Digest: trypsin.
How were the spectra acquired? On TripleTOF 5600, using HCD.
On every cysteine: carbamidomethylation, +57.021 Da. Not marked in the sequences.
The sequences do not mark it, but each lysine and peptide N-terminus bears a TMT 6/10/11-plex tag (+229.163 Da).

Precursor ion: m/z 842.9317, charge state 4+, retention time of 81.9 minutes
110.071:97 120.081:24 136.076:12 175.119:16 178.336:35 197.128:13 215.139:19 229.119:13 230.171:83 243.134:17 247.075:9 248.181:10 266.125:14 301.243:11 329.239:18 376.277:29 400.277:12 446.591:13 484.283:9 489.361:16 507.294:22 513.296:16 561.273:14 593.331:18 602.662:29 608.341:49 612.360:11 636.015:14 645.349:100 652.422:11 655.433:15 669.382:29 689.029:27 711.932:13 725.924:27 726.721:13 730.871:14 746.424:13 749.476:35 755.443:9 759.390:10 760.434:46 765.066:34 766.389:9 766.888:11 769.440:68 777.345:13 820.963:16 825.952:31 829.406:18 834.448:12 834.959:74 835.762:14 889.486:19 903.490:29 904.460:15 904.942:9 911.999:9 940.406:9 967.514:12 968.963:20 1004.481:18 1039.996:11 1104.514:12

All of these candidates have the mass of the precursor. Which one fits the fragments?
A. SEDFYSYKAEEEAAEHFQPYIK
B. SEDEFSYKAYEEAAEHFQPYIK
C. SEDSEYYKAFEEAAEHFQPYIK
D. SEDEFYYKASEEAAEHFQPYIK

Answer: C
In terms of matched b and y ions, the counts are 10 for A, 10 for B, 14 for C and 10 for D.

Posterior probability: 0.99
What each peak is: [(376.277, "y1"), (489.361, "y2"), (652.422, "y3"), (749.476, "y4"), (561.273, "b3"), (777.345, "b5"), (940.406, "b6"), (730.871, "b8²⁺"), (766.389, "b9²⁺"), (904.460, "b11²⁺"), (968.963, "b12²⁺"), (1004.481, "b13²⁺"), (1039.996, "b14²⁺"), (1104.514, "b15²⁺"), (110.071, "imm. H"), (120.081, "imm. F"), (136.076, "imm. Y"), (230.171, "tag ion"), (766.888, "b9²⁺+i")]